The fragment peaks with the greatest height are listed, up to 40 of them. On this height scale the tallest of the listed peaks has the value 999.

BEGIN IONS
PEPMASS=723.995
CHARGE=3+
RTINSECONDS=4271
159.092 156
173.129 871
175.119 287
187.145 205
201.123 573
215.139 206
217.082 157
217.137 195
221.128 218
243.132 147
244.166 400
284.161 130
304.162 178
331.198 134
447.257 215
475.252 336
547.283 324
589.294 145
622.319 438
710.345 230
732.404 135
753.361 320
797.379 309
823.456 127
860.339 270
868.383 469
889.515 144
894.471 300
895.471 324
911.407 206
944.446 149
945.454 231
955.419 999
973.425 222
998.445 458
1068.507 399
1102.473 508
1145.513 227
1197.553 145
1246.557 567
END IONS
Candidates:
  TN[+0.9840]GDKPMDLELSDMFGSSPK: very strong, 98%
Mods: deamidation on N2
Formula: C91H144N22O35S2
Monoisotopic mass: 2168.9606 Da
Bonds covered: 11 of 19
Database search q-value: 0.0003
Order not shown by the fragments: T1-N2, G3-D8, G16-S17, P19-K20
Labelled peaks: 217.082 b2, 244.166 y2, 331.198 y3, 475.252 y5, 622.319 y6, 753.361 y7, 860.339 b8, 868.383 y8, 955.419 y9, 973.425 b9, 1068.507 y10, 1102.473 b10, 1197.553 y11

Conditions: Sample organism: Maribacter sp. MAR_2009_72. The sample: strain: MAR_2009_72 (DSM 29384); material: cells; medium: HaHa_100V with 0.3 g/L casamino acids; treatment: galactose; dose: 2 g/L; time: harvest at OD600 0.25. Enzyme used for proteolysis: trypsin. Instrument = Q Exactive HF; fragmentation = HCD.